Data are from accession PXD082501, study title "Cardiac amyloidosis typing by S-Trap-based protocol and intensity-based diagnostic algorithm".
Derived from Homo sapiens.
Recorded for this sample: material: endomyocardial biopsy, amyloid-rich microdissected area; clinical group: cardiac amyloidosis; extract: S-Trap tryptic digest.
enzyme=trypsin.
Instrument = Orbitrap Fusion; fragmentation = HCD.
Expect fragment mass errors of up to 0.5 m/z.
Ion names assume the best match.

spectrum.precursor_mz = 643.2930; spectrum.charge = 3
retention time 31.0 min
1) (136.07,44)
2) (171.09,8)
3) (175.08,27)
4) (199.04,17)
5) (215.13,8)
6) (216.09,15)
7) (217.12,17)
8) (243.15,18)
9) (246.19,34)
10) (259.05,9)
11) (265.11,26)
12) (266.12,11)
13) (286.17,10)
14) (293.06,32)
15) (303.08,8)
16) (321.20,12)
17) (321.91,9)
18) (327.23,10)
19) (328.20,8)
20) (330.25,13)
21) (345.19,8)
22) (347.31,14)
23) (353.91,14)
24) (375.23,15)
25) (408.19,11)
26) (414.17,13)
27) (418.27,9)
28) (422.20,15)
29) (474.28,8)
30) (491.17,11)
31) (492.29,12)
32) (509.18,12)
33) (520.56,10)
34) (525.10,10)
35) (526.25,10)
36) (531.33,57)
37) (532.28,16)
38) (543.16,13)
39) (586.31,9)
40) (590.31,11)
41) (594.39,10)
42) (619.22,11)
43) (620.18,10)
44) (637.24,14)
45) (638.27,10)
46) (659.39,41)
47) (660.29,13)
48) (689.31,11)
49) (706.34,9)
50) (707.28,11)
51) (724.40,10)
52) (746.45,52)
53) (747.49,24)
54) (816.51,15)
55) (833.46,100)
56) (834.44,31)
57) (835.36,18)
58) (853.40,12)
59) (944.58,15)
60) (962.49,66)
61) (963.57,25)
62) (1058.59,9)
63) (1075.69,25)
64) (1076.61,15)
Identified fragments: y1 +R 175.08, y2 +A 246.19, y3 +E 375.23, y4 +K(fo) 531.33, y5 +Q 659.39, y5 2+ 330.25, y6 +S 746.45, y7 +S 833.46, y8 +E 962.49, y9 +L 1075.69, b2 +YE 293.06, b3 +E 422.20, b4 +S 509.18, b5 +Q 637.24, b6 +S 724.40, b7 +E 853.40, y9-NH3 1058.59, b4-H2O 491.17, b6-H2O 706.34, b6-NH3 707.28, a2 265.11, immonium Y 136.07, y4 iso1 532.28, y5 iso1 660.29, y6 iso1 747.49, y7 iso1 834.44, y8 iso1 963.57, y9 iso1 1076.61
Sequences that fit: {"YEESQSELESSQK(fo)EAR": 0.90}
Modified residues: formylation on K13
Calculated mass: 1926.8443 Da
Intensity explained: 65%
Cleavages seen: 14 of 15
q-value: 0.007
Measured neutral mass: 1926.857 Da
Stretches of unproven order: Y1-E2